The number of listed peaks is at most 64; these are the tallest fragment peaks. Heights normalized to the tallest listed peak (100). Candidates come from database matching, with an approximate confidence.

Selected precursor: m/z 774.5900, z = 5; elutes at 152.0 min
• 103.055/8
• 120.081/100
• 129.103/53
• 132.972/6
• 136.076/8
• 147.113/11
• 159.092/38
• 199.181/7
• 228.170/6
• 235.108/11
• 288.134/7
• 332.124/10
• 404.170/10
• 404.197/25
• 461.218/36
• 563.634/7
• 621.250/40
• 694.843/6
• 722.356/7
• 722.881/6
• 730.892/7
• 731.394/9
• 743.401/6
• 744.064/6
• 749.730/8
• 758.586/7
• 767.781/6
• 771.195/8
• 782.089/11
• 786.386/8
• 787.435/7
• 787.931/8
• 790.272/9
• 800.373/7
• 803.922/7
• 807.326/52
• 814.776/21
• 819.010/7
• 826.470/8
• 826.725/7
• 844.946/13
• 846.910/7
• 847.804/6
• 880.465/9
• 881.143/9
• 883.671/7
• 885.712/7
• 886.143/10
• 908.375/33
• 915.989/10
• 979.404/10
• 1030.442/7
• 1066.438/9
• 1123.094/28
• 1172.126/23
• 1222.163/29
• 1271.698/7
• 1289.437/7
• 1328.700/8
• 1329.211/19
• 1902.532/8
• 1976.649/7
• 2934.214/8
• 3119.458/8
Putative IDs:
- VKQIESKTAFQEALDAAGDKLVVVDFSATWC[Carbamidomethyl]GPC[Carbamidomethyl]K (confidence 99%)
Precursor mass error: -1.0 ppm; Share of listed intensity explained: 67%; Protein match: Thioredoxin (TXN, P10599); Measured neutral mass: 3867.914 Da; Order not shown by the fragments: V1-K2, Q3-A13, G18-V22, P33-C34
Assigned peaks:
| m/z | ion |
|---|---|
| 120.08 | immonium F |
| 129.10 | y1-H2O |
| 807.33 | y6 |
| 621.25 | y5 |
| 159.09 | immonium W |
| 461.22 | y4 |
| 908.38 | y7 |
| 404.20 | y3 |
| 1172.13 | b22^2 |
| 814.78 | b23^3 |
| 1329.21 | b25^2 13C |
| 844.95 | b15^2 |
| 147.11 | y1 |
| 235.11 | int. FS |
| 404.17 | y6^2 |
| 915.99 | b17^2 |
| 886.14 | b25^3 |
| 979.40 | y8 |
| 1066.44 | y9 |
| 880.47 | b16^2 |
| 731.39 | b13^2 13C |
| 787.93 | b14^2 13C |
| 1328.70 | b25^2 |
| 771.20 | precursor-NH3^5 |
| 288.13 | int. TW |
| 730.89 | b13^2 |
| 563.63 | b15^3 |
| 787.44 | b14^2 |
| 228.17 | b2 |
| 847.80 | b24^3 |

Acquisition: In terms of species, the sample is from Homo sapiens. Sample details: strain: K562; material: cytoplasmic fraction; extract: total protein; method: nanoLC-MS/MS Q Exactive Plus, data-dependent; fraction: unfractionated. Digestion: trypsin. Precursors were fragmented using HCD.